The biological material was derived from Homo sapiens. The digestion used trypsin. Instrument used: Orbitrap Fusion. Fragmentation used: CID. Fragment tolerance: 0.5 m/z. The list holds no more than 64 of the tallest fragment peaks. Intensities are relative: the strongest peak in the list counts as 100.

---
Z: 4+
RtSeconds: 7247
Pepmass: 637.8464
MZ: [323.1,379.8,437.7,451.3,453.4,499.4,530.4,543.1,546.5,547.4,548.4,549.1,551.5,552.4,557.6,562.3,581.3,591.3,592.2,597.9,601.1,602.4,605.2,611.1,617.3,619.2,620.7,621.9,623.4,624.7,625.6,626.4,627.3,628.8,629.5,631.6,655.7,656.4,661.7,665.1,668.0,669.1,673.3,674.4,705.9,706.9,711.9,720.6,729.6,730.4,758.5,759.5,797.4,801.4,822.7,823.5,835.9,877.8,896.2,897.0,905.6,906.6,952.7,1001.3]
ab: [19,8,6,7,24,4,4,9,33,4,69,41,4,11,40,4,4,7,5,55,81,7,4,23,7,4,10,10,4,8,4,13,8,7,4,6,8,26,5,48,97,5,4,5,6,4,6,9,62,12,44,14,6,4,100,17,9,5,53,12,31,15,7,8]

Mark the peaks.
562.3 is y4, 552.4 is y10++, 601.1 is y11++, 665.1 is y12++, 729.6 is y13++, 822.7 is y14++, 896.2 is y15++, 597.9 is y15+++, 952.7 is y16++, 1001.3 is y17++, 668.0 is y17+++, 548.4 is b3, 758.5 is b5, 379.8 is b5++, 905.6 is b6, 453.4 is b6++, 611.1 is b8++, 720.6 is y13-H2O++, 530.4 is b3-H2O, 759.5 is b5 13C, 906.6 is b6 13C

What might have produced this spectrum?
- (+304.21)-GSVPLFWEQPGLQVGSHHLR, probability 99%

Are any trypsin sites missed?
Count: 0.

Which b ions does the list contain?
b3, b5, b6 and b8.